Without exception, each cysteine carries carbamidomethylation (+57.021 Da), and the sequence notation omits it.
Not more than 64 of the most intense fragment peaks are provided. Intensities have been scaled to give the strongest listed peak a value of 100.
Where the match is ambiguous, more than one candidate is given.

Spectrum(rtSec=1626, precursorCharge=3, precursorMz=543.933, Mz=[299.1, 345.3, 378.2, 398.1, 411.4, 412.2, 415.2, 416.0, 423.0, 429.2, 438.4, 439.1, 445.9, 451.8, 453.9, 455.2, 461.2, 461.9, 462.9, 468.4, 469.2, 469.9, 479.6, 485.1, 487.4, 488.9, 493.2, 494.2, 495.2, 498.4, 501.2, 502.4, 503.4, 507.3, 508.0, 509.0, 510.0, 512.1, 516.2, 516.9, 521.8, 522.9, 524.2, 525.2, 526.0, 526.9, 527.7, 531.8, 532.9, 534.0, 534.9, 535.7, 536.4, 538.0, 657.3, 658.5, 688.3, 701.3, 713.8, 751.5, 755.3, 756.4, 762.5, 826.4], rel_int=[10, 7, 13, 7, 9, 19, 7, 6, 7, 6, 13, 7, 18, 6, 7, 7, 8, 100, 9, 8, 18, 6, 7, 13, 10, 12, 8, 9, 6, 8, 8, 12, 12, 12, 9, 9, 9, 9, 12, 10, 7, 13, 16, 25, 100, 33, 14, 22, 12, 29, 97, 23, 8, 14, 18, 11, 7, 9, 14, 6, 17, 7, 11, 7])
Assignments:
525.2 y5
755.3 y7
378.2 y7^2+
438.4 b8^2+
488.9 b9^2+
657.3 b12^2+
713.8 b13^2+
507.3 y5-H2O
455.2 b4-H2O
756.4 y7 isotope
Likeliest peptide: YGDHTSTITEAHIGK 0.90
Modified residues: none
Molecular formula: C70H108N20O25
Matched intensity: 14%

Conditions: The digest was prepared with trypsin. Fragmentation = CID. Fragment tolerance: 0.5 m/z.